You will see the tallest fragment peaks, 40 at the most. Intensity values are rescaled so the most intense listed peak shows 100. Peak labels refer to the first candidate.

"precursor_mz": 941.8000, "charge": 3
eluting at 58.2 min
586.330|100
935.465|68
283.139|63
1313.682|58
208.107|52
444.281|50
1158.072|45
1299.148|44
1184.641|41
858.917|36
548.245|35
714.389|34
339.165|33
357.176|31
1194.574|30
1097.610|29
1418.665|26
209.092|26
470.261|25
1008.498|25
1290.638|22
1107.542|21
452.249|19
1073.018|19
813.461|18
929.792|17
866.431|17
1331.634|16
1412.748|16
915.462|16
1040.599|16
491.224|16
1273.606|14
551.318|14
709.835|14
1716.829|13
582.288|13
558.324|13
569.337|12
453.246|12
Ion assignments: b2-H2O 208.107; b2-NH3 209.092; int(EIN-H2O) 339.165; int(EIN) 357.176; y4 444.281; y5 558.324; y13^2+ 709.835; b18-H2O^2+ 935.465; b24-H2O^2+ 1273.606; y24-H2O^2+ 1290.638; y13 1418.665
Potential peptides:
1. QPPGKGLEWIGEINHSGSTNYNPSLK - 0.60
Measured neutral mass: 2822.378 Da

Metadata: The sample is from Homo sapiens. Digestion enzyme: trypsin. The data were collected using HCD fragmentation.